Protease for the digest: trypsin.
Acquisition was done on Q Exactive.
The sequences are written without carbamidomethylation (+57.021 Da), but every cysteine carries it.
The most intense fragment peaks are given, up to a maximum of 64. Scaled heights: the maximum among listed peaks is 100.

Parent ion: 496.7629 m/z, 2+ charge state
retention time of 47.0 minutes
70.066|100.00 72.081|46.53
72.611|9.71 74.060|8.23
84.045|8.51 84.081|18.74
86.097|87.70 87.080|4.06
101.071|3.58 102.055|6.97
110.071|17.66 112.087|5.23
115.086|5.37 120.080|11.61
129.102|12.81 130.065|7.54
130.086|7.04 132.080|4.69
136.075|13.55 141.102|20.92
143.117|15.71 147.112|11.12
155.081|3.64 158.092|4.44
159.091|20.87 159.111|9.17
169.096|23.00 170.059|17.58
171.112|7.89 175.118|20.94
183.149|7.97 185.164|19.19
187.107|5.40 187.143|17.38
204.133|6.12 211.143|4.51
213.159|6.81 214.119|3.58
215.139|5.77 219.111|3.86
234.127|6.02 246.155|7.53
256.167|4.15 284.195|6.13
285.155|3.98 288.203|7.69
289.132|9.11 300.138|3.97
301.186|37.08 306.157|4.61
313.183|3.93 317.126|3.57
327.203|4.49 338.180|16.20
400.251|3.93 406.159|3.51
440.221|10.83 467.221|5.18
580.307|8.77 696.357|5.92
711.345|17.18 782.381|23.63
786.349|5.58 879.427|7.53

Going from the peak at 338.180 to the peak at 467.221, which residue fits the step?
The distance between the peaks is 129.041, which fits the residue mass of glutamate (E), 129.043.

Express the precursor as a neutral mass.
991.511 Da, where the mass equals 2 times (m/z − 1.00728).

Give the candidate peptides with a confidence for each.
IPAMIEYR
Confidence: 0.99
Close rivals: none

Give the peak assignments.
70.066 imm. P
84.045 imm. E-H2O
86.097 imm. L/I
102.055 imm. E
112.087 imm. R-NH3
136.075 imm. Y
158.092 y1-NH3
175.118 y1
183.149 a2
211.143 b2
300.138 internal PAM
338.180 y2
440.221 y7^2
467.221 y3
580.307 y4
711.345 y5
782.381 y6
879.427 y7

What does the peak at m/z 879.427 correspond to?
m/z 879.427 corresponds to y7, i.e. the last 7 residues (PAMIEYR), charge 1+.